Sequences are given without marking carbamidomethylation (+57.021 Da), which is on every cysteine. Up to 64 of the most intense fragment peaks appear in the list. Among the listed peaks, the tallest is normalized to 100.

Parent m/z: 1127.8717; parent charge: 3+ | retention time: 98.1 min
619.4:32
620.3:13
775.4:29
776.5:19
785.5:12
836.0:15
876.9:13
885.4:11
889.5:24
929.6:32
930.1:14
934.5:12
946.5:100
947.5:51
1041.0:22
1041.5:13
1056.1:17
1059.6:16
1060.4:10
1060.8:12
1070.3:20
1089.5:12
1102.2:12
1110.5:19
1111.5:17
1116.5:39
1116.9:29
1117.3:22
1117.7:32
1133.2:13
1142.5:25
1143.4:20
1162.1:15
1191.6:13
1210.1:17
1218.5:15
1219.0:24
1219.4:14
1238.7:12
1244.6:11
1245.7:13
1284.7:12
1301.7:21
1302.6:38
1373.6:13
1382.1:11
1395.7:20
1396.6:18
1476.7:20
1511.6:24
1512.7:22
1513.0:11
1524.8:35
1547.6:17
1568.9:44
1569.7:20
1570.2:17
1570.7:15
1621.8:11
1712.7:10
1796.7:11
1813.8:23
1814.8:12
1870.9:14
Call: TPGHPEFGW[+31.9898]TPGVESTTGPLGQGIGNGVGMAAAAK
Match confidence: favoured, 70%
Lower-ranked matches: none close
Measured neutral mass: 3380.593 Da
Labelled peaks: 619.4 is y7, 775.4 is y9, 889.5 is y10, 946.5 is y11, 1059.6 is y12, 1116.5 is y13, 1244.6 is y14, 1301.7 is y15, 1568.9 is y18, 929.6 is y21^2, 1142.5 is b10, 1395.7 is b13, 1524.8 is b14, 1712.7 is b16, 1813.8 is b17, 1870.9 is b18, 1041.0 is b20^2, 1162.1 is b23^2, 1218.5 is b24^2, 1511.6 is b31^2, 1547.6 is b32^2, 1382.1 is y29^2 or b28^2, 776.5 is y9+i, 947.5 is y11+i, 1060.4 is y12+i, 1143.4 is b10+i, 1396.6 is b13+i, 1569.7 is y18+i, 1814.8 is b17+i

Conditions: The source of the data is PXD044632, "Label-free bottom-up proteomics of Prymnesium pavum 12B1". Biological source: Prymnesium parvum. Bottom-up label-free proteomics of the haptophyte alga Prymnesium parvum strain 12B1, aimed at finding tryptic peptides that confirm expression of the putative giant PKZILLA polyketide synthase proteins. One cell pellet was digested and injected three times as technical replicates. Experimental condition: strain: 12B1; material: lyophilized cell pellet; extract: tryptic peptides (urea/SDS lysate). The protease used was trypsin. The instrument was Orbitrap Fusion, and the fragmentation method was CID. Fragments were measured at unit resolution, so match them within 0.5 m/z.